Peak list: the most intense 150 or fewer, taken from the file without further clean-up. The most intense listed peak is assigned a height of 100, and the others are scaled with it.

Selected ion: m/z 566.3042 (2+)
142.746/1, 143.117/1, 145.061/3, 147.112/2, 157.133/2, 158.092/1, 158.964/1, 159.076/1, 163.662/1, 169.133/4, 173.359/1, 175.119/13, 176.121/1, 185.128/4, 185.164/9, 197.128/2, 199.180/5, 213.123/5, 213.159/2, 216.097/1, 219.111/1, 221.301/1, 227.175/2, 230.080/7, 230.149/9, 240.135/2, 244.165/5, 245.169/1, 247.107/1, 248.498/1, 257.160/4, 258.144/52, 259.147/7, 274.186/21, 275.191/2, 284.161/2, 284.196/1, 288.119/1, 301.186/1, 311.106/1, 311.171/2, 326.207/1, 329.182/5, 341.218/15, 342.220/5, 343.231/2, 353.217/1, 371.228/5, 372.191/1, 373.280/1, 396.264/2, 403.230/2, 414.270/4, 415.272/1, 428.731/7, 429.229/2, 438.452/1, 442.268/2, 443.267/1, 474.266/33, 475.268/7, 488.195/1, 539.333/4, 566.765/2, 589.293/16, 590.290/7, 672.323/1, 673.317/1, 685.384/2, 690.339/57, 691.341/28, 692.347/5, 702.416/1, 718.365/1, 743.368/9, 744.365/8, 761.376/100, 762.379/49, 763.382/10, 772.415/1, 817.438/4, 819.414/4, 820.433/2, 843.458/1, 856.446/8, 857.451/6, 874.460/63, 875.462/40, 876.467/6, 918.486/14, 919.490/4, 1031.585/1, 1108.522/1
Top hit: SGILATDAEVR, confident
Elemental formula: C47H82N14O18; Mass error: +0.6 ppm; Bond coverage: 9 of 10; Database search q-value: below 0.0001; Protein match: Uncharacterized protein (Bd2456, Q6MKE2); Position in protein: 109-119; Taxon: Bdellovibrio bacteriovorus; Observed mass: 1130.594 Da
Peak identities:
175.119  y1
274.186  y2
403.230  y3
474.266  y4
589.293  y5
690.339  y6
761.376  y7
874.460  y8
145.061  b2
258.144  b3
371.228  b4
442.268  b5
158.092  y1-NH3
257.160  y2-NH3
672.323  y6-H2O
673.317  y6-NH3
743.368  y7-H2O
856.446  y8-H2O
428.731  y8-H2O(2+)
240.135  b3-H2O
353.217  b4-H2O
230.149  a3
343.231  a4
414.270  a5
157.133  internal LA-CO
185.128  internal LA
199.180  internal IL-CO
227.175  internal IL
284.196  internal GIL
288.119  internal ATD
176.121  y1 iso1
259.147  b3 iso1
275.191  y2 iso1
415.272  a5 iso1
429.229  y8-H2O(2+) iso1
443.267  b5 iso1
475.268  y4 iso1
590.290  y5 iso1
691.341  y6 iso1
692.347  y6 iso2
744.365  y7-H2O iso1
762.379  y7 iso1
763.382  y7 iso2
857.451  y8-H2O iso1
875.462  y8 iso1
876.467  y8 iso2
Looks chimeric with: VLTDNSQILK/2 at m/z 565.82, with y1 147.112, b2 213.159, y3 373.280, y6 702.416, y7 817.438, y8 918.486

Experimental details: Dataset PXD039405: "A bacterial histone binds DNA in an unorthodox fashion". Experimental condition: organism: Bdellovibrio bacteriovorus; material: cells; extract: whole cell extract; method: Q Exactive, HCD, 120 min gradient. Proteins were cut into peptides with trypsin. Fragment ions were generated by HCD.